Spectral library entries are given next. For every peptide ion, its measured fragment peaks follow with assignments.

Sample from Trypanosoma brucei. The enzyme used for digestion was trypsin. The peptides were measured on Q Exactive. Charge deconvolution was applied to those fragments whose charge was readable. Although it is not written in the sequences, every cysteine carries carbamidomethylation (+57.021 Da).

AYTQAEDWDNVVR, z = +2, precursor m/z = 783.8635
101.0717	54	Q immonium
110.0719	58	?
119.0819	81	?
120.0810	321	?
129.1026	285	?
136.0760	773	Y immonium
147.1129	137	?
157.0445	28	?
159.0921	30	W immonium
173.1285	34	?
175.1194	403	y1
183.0764	51	?
195.0774	55	?
200.1024	115	internal QA
201.1236	101	?
204.5957	28	?
207.1131	397	a2
210.0255	32	?
212.1031	65	internal TQ-H2O
213.0857	28	?
219.1491	340	?
229.1197	73	?
230.1141	300	internal TQ
235.1082	233	b2
243.1329	49	?
244.1661	38	?
247.1439	121	?
265.1194	46	internal YT
274.1868	36	y2
301.1515	65	internal TQA
318.1449	52	b3-H2O
335.1716	48	?
336.1540	59	b3
358.1611	45	?
362.1710	484	?
375.2354	27	?
446.1979	32	b4-H2O
487.3020	243	y4
488.3170	30	?
564.3076	27	?
602.3240	64	y5
607.2903	47	y10-H2O^2
618.2841	30	?
633.4655	29	?
733.9457	29	?
744.0049	28	?
745.0468	31	?
787.8893	30	?
788.4053	398	y6
818.4302	70	?
875.4569	250	?
903.4339	335	y7
962.4896	671	?
1032.4713	537	y8
1091.5338	240	?
1092.5183	45	?
1103.5175	999	y9
1175.0697	35	?
1214.5187	36	?
1319.6385	123	?
1320.6226	70	?
1332.6281	34	y11
1419.0729	48	?
1513.5253	34	?
Estimated probability: 99%

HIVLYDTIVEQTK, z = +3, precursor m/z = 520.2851
101.0717	68	Q immonium
102.0555	50	E immonium
110.0719	227	H immonium
120.0812	326	?
129.1026	247	y1-H2O
130.0865	75	y1-NH3
133.0863	999	?
136.0760	457	Y immonium
147.1131	110	y1
159.0919	77	?
167.0557	140	?
169.1339	70	?
173.1284	53	?
175.1193	247	?
177.1125	373	?
183.1496	127	?
185.1651	163	?
187.1444	174	?
197.1288	58	?
199.1810	94	?
201.1237	175	?
211.1447	59	?
213.1601	95	?
215.1394	67	?
219.1125	55	?
221.1391	75	?
223.1562	102	a2
229.1185	311	?
248.1609	85	y2
251.1503	143	b2
290.1468	48	?
293.6688	60	?
299.0613	677	?
332.2040	101	?
342.2037	147	internal IVE
344.9755	118	?
350.2196	136	b3
359.0283	96	?
359.1945	55	y3-NH3
409.2207	226	?
415.0351	133	?
463.3038	199	b4
487.2507	59	y4-H2O
503.3072	212	?
505.2625	180	y4
522.3050	154	?
537.2803	85	?
585.3722	80	?
586.3297	490	?
604.3318	459	y5
619.3575	590	?
623.3416	60	?
626.3691	101	b5
699.4123	89	?
710.3497	81	?
717.4147	65	y6
741.3917	143	b6
812.5028	205	?
824.4371	95	b7-H2O
842.4420	87	b7
842.4552	69	?
909.5248	54	?
1766.0029	66	?
1865.0800	77	?
Estimated probability: 99%

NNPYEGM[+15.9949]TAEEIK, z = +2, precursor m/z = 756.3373
124.0397	24	?
129.1025	105	y1-H2O
130.0868	68	y1-NH3
136.0761	76	Y immonium
142.0616	64	?
143.1178	25	?
147.1132	158	y1
167.0453	57	?
169.0969	28	?
170.0563	21	?
175.1195	60	?
184.0720	247	?
195.0405	111	?
201.0994	70	a2
212.0671	226	b2-NH3
229.0935	264	b2
233.1288	314	internal PY-CO
246.1567	67	?
260.1973	155	y2
261.1238	175	internal PY
264.0992	35	?
292.0940	36	?
309.1195	110	b3-NH3
326.1467	91	b3
369.1799	28	?
371.2295	50	y3-H2O
389.2407	55	y3
390.1669	146	internal PYE
427.1638	32	?
444.1870	29	?
472.1833	45	b4-NH3
488.1828	29	?
518.2819	59	y4
589.3207	35	y5
629.2165	21	?
629.8873	21	?
645.0266	24	?
652.8674	28	?
659.0731	29	?
690.3681	91	y6
747.8334	27	?
748.3234	26	?
773.4000	27	y7-CH4SO
803.4190	23	?
830.4285	235	y8-CH4SO
837.4030	36	y7
843.4444	27	?
859.4476	131	?
894.4202	356	y8
937.5153	70	?
941.4558	35	?
959.4666	120	y9-CH4SO
960.4871	61	?
1005.4511	39	y9-H2O
1006.4334	32	y9-NH3
1023.4672	202	y9
1024.4557	111	?
1025.4406	45	?
1027.5400	87	?
1122.5360	74	y10-CH4SO
1186.5319	173	y10
1219.5876	379	y11-CH4SO
1265.5746	52	y11-H2O
1283.5842	999	y11
Estimated probability: 99%